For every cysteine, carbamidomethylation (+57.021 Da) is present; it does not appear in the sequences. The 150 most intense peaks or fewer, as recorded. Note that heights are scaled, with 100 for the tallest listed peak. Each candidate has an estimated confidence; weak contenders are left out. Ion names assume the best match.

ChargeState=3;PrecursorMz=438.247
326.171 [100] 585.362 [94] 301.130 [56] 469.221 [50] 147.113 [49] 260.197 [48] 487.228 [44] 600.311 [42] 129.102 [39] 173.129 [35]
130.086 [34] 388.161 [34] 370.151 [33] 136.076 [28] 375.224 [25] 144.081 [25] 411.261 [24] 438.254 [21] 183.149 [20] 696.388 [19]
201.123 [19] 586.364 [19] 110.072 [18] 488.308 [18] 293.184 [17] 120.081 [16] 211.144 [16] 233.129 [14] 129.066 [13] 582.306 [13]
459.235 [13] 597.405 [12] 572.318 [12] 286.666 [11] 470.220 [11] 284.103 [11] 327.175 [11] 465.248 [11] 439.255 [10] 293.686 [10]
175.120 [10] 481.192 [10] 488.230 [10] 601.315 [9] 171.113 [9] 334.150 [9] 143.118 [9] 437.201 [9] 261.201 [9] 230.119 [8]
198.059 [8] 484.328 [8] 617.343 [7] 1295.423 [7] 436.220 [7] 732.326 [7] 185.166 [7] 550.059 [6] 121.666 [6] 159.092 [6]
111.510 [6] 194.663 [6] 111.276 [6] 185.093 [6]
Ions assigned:
H immonium	110.072
y(1)-18	129.102
y(1)-17	130.086
Y immonium	136.076
y(1)	147.113
int. PL-28	183.149
int. PL	211.144
y(2)	260.197
y(2)+i	261.201
y(5)^2	293.184
y(5)^2+i	293.686
b(2)	301.130
int. PLD	326.171
int. PLD+i	327.175
b(3)-18	370.151
y(3)	375.224
b(3)	388.161
int. PLDI	439.255
a(4)	459.235
b(4)-18	469.221
b(4)-18+i	470.220
b(4)	487.228
b(4)+i	488.230
y(4)	488.308
a(5)	572.318
b(5)-18	582.306
y(5)	585.362
y(5)+i	586.364
b(5)	600.311
b(5)+i	601.315
y(6)-17	696.388
Peptide call: YHSVLQPLDIK (99%)
Elemental formula: C61H97N15O17
Calculated monoisotopic mass: 1311.7187 Da
Matched intensity: 71%
Bond coverage: 9 of 10
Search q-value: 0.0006
Protein's organism: Homo sapiens
Precursor neutral mass: 1311.719 Da
Residues whose order the peaks leave open: Y1-H2

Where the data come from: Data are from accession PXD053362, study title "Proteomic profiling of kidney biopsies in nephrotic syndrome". Sample species: Homo sapiens. The sample: material: laser-microdissected kidney biopsy tissue (FFPE); clinical group: idiopathic nephrotic syndrome. For digestion, trypsin was used. Fragmentation: HCD; instrument: Orbitrap Exploris 480.